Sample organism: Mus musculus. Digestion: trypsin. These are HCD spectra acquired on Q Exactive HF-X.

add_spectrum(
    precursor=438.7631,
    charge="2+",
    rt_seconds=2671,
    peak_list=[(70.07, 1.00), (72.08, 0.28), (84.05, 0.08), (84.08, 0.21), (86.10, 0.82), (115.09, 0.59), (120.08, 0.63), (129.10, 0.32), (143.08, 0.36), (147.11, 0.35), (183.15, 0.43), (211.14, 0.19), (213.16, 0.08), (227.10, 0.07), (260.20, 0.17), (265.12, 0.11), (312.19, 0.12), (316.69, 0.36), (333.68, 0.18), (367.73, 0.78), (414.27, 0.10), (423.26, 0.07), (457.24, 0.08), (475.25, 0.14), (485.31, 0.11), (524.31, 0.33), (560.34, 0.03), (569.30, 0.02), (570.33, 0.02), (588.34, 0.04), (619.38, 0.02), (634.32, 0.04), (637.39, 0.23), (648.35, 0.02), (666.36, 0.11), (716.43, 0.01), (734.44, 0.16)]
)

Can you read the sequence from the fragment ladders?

Since the precursor at m/z 438.7631 has charge 2+, its neutral mass is 875.512 Da.

y series, read from the C-terminus, starting from water plus a proton (19.018):
y1 147.11: +128.09 = K
y2 260.20: +113.09 = L/I
y3 423.26: +163.06 = Y
y4 524.31: +101.05 = T
y5 637.39: +113.08 = L/I
y6 734.44: +97.05 = P
Last y ion to MH+: 142.08 = a gap consistent with A + A

From these steps alone: [gap 142.08]PLTYLK. Leu and Ile weigh the same, so both are written L.

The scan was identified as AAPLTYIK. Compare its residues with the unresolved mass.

Gap 142.08 -> AA (142.074)
Total: 875.512 Da calculated, 875.512 Da from the precursor.

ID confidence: 99%
Marked peaks: 70.07 (imm P) | 84.08 (imm K-NH3) | 86.10 (imm L/I) | 115.09 (a2+) | 129.10 (y1-H2O+) | 143.08 (b2+) | 147.11 (y1+) | 183.15 (int PL-CO) | 211.14 (int PL) | 260.20 (y2+) | 265.12 (int TY) | 312.19 (int PLT) | 367.73 (y6++) | 423.26 (y3+) | 475.25 (int PLTY) | 524.31 (y4+) | 588.34 (int PLTYI) | 619.38 (y5-H2O+) | 637.39 (y5+) | 716.43 (y6-H2O+) | 734.44 (y6+)